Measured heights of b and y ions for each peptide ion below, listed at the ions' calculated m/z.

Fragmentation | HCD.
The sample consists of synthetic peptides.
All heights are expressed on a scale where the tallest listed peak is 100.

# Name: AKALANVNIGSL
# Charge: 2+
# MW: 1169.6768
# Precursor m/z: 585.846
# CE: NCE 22
m/z	int	Annotation
132.102	31	y1
200.139	14	b2
219.134	74	y2
271.176	3	b3
276.155	59	y3
384.261	23	b4
389.239	23	y4
391.730	8	b8++
448.272	6	b9++
455.298	25	b5
476.782	12	b10++
503.282	45	y5
520.298	40	b11++
569.341	16	b6
602.351	22	y6
668.409	39	b7
716.394	21	y7
782.452	37	b8
787.431	23	y8
895.536	100	b9
900.515	7	y9
952.557	76	b10
971.552	8	y10
1039.589	23	b11

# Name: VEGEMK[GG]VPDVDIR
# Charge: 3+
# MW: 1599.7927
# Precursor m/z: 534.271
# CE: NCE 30
m/z	int	Annotation
175.119	4	y1
229.118	23	b2
286.140	3	b3
288.203	38	y2
357.693	25	y6++
394.684	2	b6++
403.230	4	y3
415.182	5	b4
502.298	14	y4
528.296	1	y8++
546.223	3	b5
593.816	3	y9++
617.325	12	y5
658.337	1	y10++
686.848	1	y11++
714.378	100	y6
751.369	1	y12++
788.361	14	b6
813.446	15	y7
887.429	4	b7
1055.584	3	y8
1186.625	1	y9

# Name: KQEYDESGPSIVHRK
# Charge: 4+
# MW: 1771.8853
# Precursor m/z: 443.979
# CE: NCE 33
m/z	int	Annotation
147.113	64	y1
218.147	5	y5+++
220.640	5	y3++
257.161	21	b2
270.174	10	y4++
279.508	31	y7+++
298.515	5	y8+++
303.214	21	y2
326.716	10	y5++
332.650	5	b5++
370.232	29	y6++
386.203	52	b3
418.759	90	y7++
440.273	62	y3
447.269	100	y8++
490.785	98	y9++
539.341	88	y4
549.267	19	b4
555.307	14	y10++
612.820	17	y11++
652.425	31	y5
664.294	62	b5
739.457	45	y6
793.336	12	b6
836.510	10	y7
893.532	5	y8

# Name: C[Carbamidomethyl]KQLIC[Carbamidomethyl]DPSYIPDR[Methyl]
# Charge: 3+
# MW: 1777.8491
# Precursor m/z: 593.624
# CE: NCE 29
m/z	int	Annotation
189.135	30	y1
201.111	6	y3++
265.641	2	b4++
289.133	18	b2
401.214	100	y3
417.191	13	b3
431.227	56	y7++
459.712	16	b7++
514.298	42	y4
530.276	37	b4
551.755	2	b9++
643.360	41	b5
677.362	53	y5
764.394	44	y6
803.390	14	b6
861.446	77	y7
918.417	37	b7
976.473	16	y8
1102.502	4	b9
1136.504	4	y9
1265.565	4	b10

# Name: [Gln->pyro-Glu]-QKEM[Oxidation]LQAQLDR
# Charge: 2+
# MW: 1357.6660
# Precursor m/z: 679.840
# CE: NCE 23
m/z	int	Annotation
175.119	50	y1
240.134	26	b2
290.146	27	y2
369.177	20	b3
403.230	37	y3
495.755	4	y8++
516.212	25	b4
531.289	41	y4
560.277	10	y9++
602.326	100	y5
629.296	34	b5
730.384	85	y6
757.355	31	b6
828.392	18	b7
843.468	39	y7
956.451	11	b8
990.504	22	y8
1069.535	11	b9
1119.546	18	y9
1184.562	24	b10